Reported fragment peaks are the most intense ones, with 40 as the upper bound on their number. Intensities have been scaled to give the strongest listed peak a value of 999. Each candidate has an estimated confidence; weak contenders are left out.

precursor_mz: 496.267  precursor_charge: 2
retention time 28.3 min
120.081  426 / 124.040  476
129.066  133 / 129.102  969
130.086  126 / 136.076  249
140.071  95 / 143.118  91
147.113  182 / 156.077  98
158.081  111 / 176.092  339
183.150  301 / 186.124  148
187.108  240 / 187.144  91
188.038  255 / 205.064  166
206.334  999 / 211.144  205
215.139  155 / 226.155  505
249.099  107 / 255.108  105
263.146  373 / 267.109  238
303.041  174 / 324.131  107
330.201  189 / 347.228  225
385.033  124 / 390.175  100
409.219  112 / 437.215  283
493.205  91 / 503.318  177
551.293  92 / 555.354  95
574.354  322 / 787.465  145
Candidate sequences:
1. GM(ox)NVAGVSLK (99%)
Mods: oxidation on M2
Monoisotopic mass: 990.5168 Da
Cleavages seen: 5 of 9
Protein's organism: Homo sapiens
Neutral mass: 990.519 Da
Specificity: one end was not made by the enzyme
Identified fragments: 129.102: y1-H2O, 574.354: y6, 347.228: y3, 330.201: y3-NH3, 147.113: y1, 503.318: y5, 205.064: b2, 787.465: y8, 130.086: y1-NH3, 255.108: b3-CH4SO

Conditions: Sample organism: Homo sapiens. Recorded for this sample: material: organoid conditioned medium; treatment: forskolin; dose: 10 µM; time: 24 h secretion after 5 days differentiation; extract: 10 kDa filtrate, endogenous peptides. The peptides result from digestion with trypsin. Run on Q Exactive HF, fragmented with HCD.